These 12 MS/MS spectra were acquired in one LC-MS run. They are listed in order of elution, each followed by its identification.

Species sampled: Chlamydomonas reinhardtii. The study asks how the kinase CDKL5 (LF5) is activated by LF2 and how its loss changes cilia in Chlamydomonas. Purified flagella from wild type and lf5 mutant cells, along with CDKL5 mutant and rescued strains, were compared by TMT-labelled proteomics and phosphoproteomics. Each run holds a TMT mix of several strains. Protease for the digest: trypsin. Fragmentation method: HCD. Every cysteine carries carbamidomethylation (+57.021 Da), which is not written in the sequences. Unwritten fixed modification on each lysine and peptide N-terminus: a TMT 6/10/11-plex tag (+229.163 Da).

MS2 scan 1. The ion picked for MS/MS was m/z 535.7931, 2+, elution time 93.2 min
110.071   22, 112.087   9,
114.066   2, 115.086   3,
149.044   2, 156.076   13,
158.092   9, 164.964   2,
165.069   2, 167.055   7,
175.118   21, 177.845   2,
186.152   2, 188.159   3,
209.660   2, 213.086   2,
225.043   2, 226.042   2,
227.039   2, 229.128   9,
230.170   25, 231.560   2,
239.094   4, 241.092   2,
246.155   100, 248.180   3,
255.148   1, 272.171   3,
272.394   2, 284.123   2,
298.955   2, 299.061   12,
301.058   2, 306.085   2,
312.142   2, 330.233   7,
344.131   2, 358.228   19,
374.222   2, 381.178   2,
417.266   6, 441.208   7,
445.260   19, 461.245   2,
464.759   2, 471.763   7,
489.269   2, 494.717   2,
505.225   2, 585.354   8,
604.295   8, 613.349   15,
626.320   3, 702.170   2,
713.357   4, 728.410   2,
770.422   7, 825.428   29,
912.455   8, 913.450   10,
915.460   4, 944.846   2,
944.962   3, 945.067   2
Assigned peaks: Imm-R-NH3 (112.087); y1-NH3 (158.092); y1 (175.118); int. PD (213.086); y2-NH3 (229.128); intact tag (230.170); y2 (246.155); int. APD (284.123); a1 (330.233); b1 (358.228); int. PAPD (381.178); a2 (417.266); y4-NH3 (441.208); b2 (445.260); a4 (585.354); b4 (613.349); y6 (626.320); y7 (713.357); b6 (825.428)
Interpretation: QSPAPDAR (probable)
Mods: only the fixed ones
Chemical formula: C42[13C]4H76N13[15N]O15
Calculated monoisotopic mass: 1069.5719 Da
Mass error: -0.2 ppm
Matched intensity: 64%
Bond coverage: 5 of 7
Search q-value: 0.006
Measured neutral mass: 1069.572 Da

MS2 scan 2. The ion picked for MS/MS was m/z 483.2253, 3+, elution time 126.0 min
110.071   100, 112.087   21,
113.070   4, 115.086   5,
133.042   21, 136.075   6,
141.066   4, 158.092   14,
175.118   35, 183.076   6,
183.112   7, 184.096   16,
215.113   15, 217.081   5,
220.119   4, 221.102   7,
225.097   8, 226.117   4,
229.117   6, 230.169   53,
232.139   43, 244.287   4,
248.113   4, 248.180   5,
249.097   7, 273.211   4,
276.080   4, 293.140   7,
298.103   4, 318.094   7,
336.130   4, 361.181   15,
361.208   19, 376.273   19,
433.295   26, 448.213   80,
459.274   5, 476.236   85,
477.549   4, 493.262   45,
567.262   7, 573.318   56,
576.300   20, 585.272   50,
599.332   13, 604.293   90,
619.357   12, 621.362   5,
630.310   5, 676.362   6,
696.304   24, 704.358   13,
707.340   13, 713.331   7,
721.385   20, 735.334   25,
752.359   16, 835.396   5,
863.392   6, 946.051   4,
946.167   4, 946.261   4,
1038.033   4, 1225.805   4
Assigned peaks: Imm-H (110.071); Imm-R-NH3 (112.087); y1-NH3 (158.092); y1 (175.118); y2-NH3 (215.113); int. SE (217.081); int. HS (225.097); intact tag (230.169); y2 (232.139); y5++ (293.140); y3 (361.181); b1 (361.208); y4 (448.213); b2 (476.236); precursor-NH3+++ (477.549); y5-H2O (567.262); a3 (576.300); y5 (585.272); b3 (604.293); y6-NH3 (696.304); a4 (707.340); y6 (713.331); b4 (735.334); a5 (835.396); b5 (863.392)
Interpretation: MDQMQHSEGR (secure)
Mods: only the fixed ones
Chemical formula: C54[13C]4H95N18[15N]O20S2
Calculated monoisotopic mass: 1446.6547 Da
Mass error: -0.4 ppm
Matched intensity: 66%
Bond coverage: 9 of 9
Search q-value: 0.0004
Measured neutral mass: 1446.654 Da

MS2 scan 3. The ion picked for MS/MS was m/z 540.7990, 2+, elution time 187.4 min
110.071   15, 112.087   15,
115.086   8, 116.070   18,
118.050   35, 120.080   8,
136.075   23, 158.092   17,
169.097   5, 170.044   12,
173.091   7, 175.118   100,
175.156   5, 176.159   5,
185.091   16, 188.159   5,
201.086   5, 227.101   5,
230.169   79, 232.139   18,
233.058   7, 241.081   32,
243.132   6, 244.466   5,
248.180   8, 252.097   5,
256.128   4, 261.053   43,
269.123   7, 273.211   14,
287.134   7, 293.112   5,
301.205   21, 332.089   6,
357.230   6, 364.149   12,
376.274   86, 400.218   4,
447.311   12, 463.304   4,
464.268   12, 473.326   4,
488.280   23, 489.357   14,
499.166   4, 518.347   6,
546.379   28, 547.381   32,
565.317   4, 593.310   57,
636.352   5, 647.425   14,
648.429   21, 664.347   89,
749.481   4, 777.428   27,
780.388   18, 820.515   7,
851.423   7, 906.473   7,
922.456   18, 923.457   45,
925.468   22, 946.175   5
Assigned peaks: Imm-R-NH3 (112.087); Imm-Y (136.075); y1-NH3 (158.092); y1 (175.118); intact tag (230.169); a1 (273.211); y2-NH3 (287.134); b1 (301.205); int. YEA (364.149); y3-NH3 (400.218); b2 (464.268); y4 (488.280); a3 (565.317); b3 (593.310); a4 (636.352); b4 (664.347); b5 (777.428); y6 (780.388); b6 (906.473)
Interpretation: AYEALER (probable)
Mods: only the fixed ones
Chemical formula: C45[13C]4H78N11[15N]O15
Calculated monoisotopic mass: 1079.5814 Da
Mass error: +1.9 ppm
Matched intensity: 46%
Bond coverage: 6 of 6
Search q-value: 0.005
Measured neutral mass: 1079.583 Da

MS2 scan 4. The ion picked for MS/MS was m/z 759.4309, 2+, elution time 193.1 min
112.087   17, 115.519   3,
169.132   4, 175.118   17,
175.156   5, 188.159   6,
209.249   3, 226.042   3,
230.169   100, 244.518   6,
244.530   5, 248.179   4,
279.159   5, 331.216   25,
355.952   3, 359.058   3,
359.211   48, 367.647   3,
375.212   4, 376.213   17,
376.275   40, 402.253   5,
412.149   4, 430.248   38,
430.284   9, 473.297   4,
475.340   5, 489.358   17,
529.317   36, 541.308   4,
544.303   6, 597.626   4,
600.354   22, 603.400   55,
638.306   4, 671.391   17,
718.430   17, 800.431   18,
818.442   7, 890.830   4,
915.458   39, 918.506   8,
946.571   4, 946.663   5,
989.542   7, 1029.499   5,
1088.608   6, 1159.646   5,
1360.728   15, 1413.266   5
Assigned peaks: intact tag (230.169); a1 (331.216); b1 (359.211); y1 (376.275); a2 (402.253); b2 (430.248); y2 (489.358); b3 (529.317); b4 (600.354); y3 (603.400); b5 (671.391); y4 (718.430); b6 (800.431); b7 (915.458); y6 (918.506); y7 (989.542); b8 (1029.499); y8 (1088.608); y9 (1159.646)
Interpretation: EAVAAEDNLK (secure)
Mods: only the fixed ones
Chemical formula: C60[13C]8H114N14[15N]2O22
Calculated monoisotopic mass: 1516.8503 Da
Mass error: -2.0 ppm
Matched intensity: 73%
Bond coverage: 9 of 9
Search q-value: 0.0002
Measured neutral mass: 1516.847 Da

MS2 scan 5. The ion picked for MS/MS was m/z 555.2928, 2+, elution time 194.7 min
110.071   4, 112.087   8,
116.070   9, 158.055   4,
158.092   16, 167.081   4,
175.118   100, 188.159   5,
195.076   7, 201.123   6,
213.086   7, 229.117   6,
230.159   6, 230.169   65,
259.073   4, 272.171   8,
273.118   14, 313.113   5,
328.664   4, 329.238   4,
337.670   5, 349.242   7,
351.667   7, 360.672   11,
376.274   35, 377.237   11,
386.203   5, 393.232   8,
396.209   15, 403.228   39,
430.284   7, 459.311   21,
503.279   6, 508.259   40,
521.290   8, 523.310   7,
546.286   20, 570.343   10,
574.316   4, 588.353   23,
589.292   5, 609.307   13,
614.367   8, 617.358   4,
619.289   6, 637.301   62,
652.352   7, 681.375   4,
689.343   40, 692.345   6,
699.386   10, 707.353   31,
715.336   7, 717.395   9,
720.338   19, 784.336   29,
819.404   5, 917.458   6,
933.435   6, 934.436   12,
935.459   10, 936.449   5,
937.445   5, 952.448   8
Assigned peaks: Imm-R-NH3 (112.087); y1-NH3 (158.092); y1 (175.118); intact tag (230.169); y2-NH3 (273.118); y3-NH3 (386.203); b1 (393.232); y3 (403.228); b2-H2O (503.279); b2 (521.290); precursor-H2O++ (546.286); b3-H2O (574.316); y5 (589.292); b4-H2O (689.343); b4 (707.353); b6-H2O (917.458); b6 (935.459)
Interpretation: YQADIDR (probable)
Mods: only the fixed ones
Chemical formula: C45[13C]4H77N12[15N]O16
Calculated monoisotopic mass: 1108.5716 Da
Mass error: -0.5 ppm
Matched intensity: 43%
Bond coverage: 4 of 6
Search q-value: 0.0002
Measured neutral mass: 1108.571 Da

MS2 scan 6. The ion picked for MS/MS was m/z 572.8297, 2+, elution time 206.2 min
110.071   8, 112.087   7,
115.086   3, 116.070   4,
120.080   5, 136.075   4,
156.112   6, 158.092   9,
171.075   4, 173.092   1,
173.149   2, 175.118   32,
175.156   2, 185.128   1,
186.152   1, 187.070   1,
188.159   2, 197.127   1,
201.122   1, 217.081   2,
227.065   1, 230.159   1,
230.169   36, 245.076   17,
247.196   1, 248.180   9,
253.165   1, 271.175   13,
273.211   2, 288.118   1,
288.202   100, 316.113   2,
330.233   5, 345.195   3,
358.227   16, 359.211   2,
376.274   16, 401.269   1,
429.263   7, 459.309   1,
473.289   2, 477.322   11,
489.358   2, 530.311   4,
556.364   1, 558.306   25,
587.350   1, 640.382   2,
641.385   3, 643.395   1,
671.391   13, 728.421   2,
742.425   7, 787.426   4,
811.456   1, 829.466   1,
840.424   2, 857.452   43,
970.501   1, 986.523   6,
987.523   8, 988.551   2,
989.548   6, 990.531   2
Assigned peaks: Imm-R-NH3 (112.087); y1-NH3 (158.092); y1 (175.118); int. LA (185.128); int. AD (187.070); intact tag (230.169); y2-NH3 (271.175); y2 (288.202); a1 (330.233); b1 (358.227); a2 (401.269); b2 (429.263); a3 (530.311); b3 (558.306); y5 (587.350); a4 (643.395); b4 (671.391); b5 (742.425); y7 (787.426); b6-NH3 (840.424); b6 (857.452)
Interpretation: QAELADLR (secure)
Mods: only the fixed ones
Chemical formula: C46[13C]4H86N13[15N]O16
Calculated monoisotopic mass: 1143.6451 Da
Mass error: -0.2 ppm
Matched intensity: 68%
Bond coverage: 7 of 7
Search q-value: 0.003
Measured neutral mass: 1143.645 Da

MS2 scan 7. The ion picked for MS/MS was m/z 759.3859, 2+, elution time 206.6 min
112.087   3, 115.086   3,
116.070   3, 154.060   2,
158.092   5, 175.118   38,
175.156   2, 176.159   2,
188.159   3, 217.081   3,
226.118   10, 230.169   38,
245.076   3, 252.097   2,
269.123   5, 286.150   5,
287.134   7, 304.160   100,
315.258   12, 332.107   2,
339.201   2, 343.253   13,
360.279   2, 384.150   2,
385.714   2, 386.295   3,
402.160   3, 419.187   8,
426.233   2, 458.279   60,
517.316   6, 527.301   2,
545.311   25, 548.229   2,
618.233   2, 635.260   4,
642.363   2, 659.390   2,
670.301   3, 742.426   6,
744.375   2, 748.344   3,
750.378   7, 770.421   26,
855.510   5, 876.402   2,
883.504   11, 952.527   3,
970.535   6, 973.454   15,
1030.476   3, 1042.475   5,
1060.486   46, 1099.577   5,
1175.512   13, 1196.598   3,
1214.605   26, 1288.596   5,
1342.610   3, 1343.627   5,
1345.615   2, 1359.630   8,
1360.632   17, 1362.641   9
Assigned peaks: Imm-R-NH3 (112.087); y1-NH3 (158.092); y1 (175.118); int. SE (217.081); int. PQ (226.118); intact tag (230.169); int. ED (245.076); y2-H2O (286.150); y2-NH3 (287.134); y2 (304.160); a1 (315.258); int. SED (332.107); int. PQL (339.201); b1 (343.253); y3-NH3 (402.160); y3 (419.187); int. SPQL (426.233); b2 (458.279); a3 (517.316); b3-H2O (527.301); b3 (545.311); y4 (548.229); y5-NH3 (618.233); y5 (635.260); b4 (642.363); int. PQLSED (670.301); a5 (742.426); y6 (748.344); precursor-H2O++ (750.378); b5 (770.421); a6 (855.510); y7 (876.402); b6 (883.504); b7-H2O (952.527); b7 (970.535); y8 (973.454); y9-H2O (1042.475); y9 (1060.486); b8 (1099.577); y10 (1175.512); b9-H2O (1196.598); b9 (1214.605)
Interpretation: LDSPQLSEDER (secure)
Mods: only the fixed ones
Chemical formula: C60[13C]4H105N16[15N]O25
Calculated monoisotopic mass: 1516.7572 Da
Mass error: +0.0 ppm
Matched intensity: 86%
Bond coverage: 10 of 10
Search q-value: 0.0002
Measured neutral mass: 1516.757 Da

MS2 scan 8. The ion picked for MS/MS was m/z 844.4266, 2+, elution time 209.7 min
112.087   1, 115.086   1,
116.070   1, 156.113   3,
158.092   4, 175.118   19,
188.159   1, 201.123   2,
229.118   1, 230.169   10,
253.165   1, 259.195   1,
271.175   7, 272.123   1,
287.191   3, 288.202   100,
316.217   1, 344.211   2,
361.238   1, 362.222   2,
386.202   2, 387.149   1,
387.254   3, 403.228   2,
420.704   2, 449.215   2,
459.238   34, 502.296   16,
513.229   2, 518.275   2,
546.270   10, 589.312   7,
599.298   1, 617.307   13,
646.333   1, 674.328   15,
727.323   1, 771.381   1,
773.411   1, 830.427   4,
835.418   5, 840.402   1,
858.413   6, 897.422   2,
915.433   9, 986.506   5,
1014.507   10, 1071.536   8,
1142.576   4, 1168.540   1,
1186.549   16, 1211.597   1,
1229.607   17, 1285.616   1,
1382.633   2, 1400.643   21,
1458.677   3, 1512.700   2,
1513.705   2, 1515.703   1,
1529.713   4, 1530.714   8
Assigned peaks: Imm-R-NH3 (112.087); y1-NH3 (158.092); y1 (175.118); int. DL-CO (201.123); int. DL (229.118); intact tag (230.169); a1 (259.195); y2-NH3 (271.175); int. VGD (272.123); b1 (287.191); y2 (288.202); a2 (316.217); b2 (344.211); y3-NH3 (386.202); int. GDVD (387.149); y3 (403.228); b3 (459.238); y4 (502.296); int. PSGVGD (513.229); a4 (518.275); b4 (546.270); a5 (589.312); b5-H2O (599.298); b5 (617.307); a6 (646.333); b6 (674.328); b7 (771.381); y7 (773.411); y8 (830.427); precursor-H2O++ (835.418); b8-H2O (840.402); b8 (858.413); b9-H2O (897.422); b9 (915.433); a10 (986.506); b10 (1014.507); y12 (1142.576); b12-H2O (1168.540); b12 (1186.549); y13-H2O (1211.597); y13 (1229.607); b13 (1285.616); b14-H2O (1382.633); b14 (1400.643)
Interpretation: GGDSAGPSGVGDVDLR (secure)
Mods: only the fixed ones
Chemical formula: C66[13C]4H115N20[15N]O27
Calculated monoisotopic mass: 1686.8376 Da
Mass error: +0.6 ppm
Matched intensity: 88%
Bond coverage: 14 of 15
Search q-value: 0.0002
Measured neutral mass: 1686.839 Da

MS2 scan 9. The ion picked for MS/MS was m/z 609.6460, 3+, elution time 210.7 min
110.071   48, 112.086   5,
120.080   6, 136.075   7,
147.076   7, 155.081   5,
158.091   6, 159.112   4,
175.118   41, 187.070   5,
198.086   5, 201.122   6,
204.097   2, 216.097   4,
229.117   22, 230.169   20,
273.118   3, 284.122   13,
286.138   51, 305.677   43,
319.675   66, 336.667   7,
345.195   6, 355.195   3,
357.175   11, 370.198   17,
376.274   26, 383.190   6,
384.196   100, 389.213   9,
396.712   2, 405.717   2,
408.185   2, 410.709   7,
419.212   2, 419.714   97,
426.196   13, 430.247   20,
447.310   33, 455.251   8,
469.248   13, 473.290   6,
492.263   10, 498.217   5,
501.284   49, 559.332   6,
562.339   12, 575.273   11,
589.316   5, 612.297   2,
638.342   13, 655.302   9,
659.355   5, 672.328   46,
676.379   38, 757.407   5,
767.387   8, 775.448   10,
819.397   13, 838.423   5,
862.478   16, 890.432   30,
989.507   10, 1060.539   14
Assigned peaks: Imm-H (110.071); Imm-R-NH3 (112.086); Imm-F (120.080); int. PG (155.081); y1-NH3 (158.091); y1 (175.118); int. GE (187.070); int. EV-CO (201.122); int. EV (229.117); intact tag (230.169); y2-NH3 (273.118); int. PGE (284.122); int. GEV (286.138); b4++ (319.675); y6++ (336.667); int. PGEV (383.190); b5++ (384.196); y3 (389.213); b6-H2O++ (410.709); b6++ (419.714); b2 (430.247); b7++ (469.248); a3 (473.290); int. PGEVD (498.217); b3 (501.284); y5 (575.273); b4 (638.342); y6-NH3 (655.302); y6 (672.328); b5 (767.387); y7 (819.397); b6 (838.423); y8 (890.432); y9 (989.507); y10 (1060.539)
Interpretation: AEAHEAVAFPGEVDR (secure)
Mods: only the fixed ones
Chemical formula: C77[13C]4H124N21[15N]O26
Calculated monoisotopic mass: 1825.9162 Da
Mass error: +0.0 ppm
Matched intensity: 72%
Bond coverage: 11 of 14
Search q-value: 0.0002
Measured neutral mass: 1825.916 Da

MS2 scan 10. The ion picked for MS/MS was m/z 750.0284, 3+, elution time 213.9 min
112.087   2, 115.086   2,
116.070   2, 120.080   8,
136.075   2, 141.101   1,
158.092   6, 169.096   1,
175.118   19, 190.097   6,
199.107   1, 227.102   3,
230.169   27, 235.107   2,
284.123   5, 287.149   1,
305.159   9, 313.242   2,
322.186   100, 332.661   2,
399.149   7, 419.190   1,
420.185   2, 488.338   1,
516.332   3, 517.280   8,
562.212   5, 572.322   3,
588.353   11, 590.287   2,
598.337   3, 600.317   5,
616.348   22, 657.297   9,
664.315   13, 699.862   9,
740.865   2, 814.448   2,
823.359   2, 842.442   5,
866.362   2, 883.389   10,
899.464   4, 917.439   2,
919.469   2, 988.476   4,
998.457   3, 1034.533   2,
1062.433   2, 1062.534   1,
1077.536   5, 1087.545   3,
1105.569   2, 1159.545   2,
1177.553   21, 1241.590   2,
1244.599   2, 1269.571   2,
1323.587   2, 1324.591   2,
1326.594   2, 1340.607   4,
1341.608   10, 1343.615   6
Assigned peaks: Imm-R-NH3 (112.087); y1-NH3 (158.092); y1 (175.118); intact tag (230.169); b3 (517.280); y5 (590.287); b4-CH4SO (600.317); b4 (664.315); y8 (917.439); y9 (988.476); b8-CH4SO (998.457); y10 (1087.545)
Interpretation: DTAM[+15.9949]PADDVVANNVANTER (probable)
Mods: oxidation on M4
Chemical formula: C88[13C]4H151N26[15N]O36S
Calculated monoisotopic mass: 2247.0640 Da
Mass error: -0.3 ppm
Matched intensity: 22%
Bond coverage: 7 of 18
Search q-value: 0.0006
Measured neutral mass: 2247.063 Da

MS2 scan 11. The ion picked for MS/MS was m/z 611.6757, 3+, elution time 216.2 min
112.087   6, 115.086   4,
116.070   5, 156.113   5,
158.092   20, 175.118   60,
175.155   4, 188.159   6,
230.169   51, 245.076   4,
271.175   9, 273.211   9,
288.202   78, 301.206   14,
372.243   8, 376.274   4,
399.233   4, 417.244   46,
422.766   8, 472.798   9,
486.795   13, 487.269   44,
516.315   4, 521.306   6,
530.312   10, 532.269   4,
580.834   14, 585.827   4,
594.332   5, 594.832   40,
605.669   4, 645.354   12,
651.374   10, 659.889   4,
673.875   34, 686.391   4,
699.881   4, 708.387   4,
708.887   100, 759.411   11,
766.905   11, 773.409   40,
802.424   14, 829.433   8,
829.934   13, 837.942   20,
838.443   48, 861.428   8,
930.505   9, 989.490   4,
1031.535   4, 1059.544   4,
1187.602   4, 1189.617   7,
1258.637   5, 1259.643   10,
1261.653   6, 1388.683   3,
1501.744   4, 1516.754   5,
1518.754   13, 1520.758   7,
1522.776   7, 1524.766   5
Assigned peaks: Imm-R-NH3 (112.087); y1-NH3 (158.092); y1 (175.118); intact tag (230.169); int. DE (245.076); y2-NH3 (271.175); a1 (273.211); y2 (288.202); b1 (301.206); b2 (372.243); y3-H2O (399.233); y3 (417.244); b4++ (422.766); b5++ (486.795); b3 (487.269); b6-H2O++ (521.306); b6++ (530.312); y4 (532.269); b7-H2O++ (585.827); b7++ (594.832); precursor-H2O+++ (605.669); y5 (645.354); b8++ (651.374); y9++ (673.875); b9-H2O++ (699.881); b9++ (708.887); y11++ (766.905); b10++ (773.409); y7 (861.428); y8 (989.490)
Interpretation: AADKQSELDELR (secure)
Mods: only the fixed ones
Chemical formula: C72[13C]8H135N19[15N]2O27
Calculated monoisotopic mass: 1832.0045 Da
Mass error: +0.4 ppm
Matched intensity: 71%
Bond coverage: 11 of 11
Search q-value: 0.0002
Measured neutral mass: 1832.005 Da

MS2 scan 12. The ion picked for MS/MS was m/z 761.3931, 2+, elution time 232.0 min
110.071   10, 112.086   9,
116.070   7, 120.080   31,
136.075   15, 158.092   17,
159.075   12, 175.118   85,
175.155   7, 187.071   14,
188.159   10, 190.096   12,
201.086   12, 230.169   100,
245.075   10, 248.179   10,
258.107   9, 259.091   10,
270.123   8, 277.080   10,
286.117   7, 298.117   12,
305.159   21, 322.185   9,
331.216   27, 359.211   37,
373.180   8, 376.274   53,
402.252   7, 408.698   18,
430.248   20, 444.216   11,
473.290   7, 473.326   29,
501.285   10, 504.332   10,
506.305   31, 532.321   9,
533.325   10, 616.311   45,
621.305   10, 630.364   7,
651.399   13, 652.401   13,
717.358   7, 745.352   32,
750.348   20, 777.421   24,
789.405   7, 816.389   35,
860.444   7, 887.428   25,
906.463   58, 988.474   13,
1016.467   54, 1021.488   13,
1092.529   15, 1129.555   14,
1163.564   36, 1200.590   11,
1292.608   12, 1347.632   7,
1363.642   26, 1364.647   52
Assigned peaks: Imm-R-NH3 (112.086); Imm-F (120.080); y1-NH3 (158.092); int. AD-CO (159.075); y1 (175.118); int. AD (187.071); int. EA (201.086); intact tag (230.169); int. DE (245.075); int. AAD (258.107); y2-NH3 (305.159); y2 (322.185); a1 (331.216); b1 (359.211); a2 (402.252); b2 (430.248); a3 (473.290); b3 (501.285); y4 (506.305); b4 (616.311); a5 (717.358); b5 (745.352); y7 (777.421); b6 (816.389); b7 (887.428); y8 (906.463); a8 (988.474); b8 (1016.467); y9 (1021.488); y10 (1092.529); b9 (1129.555); y11 (1163.564); b10 (1200.590)
Interpretation: EAADEAAELAFR (secure)
Mods: only the fixed ones
Chemical formula: C63[13C]4H105N16[15N]O23
Calculated monoisotopic mass: 1520.7674 Da
Mass error: +2.8 ppm
Matched intensity: 66%
Bond coverage: 11 of 11
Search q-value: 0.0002
Measured neutral mass: 1520.772 Da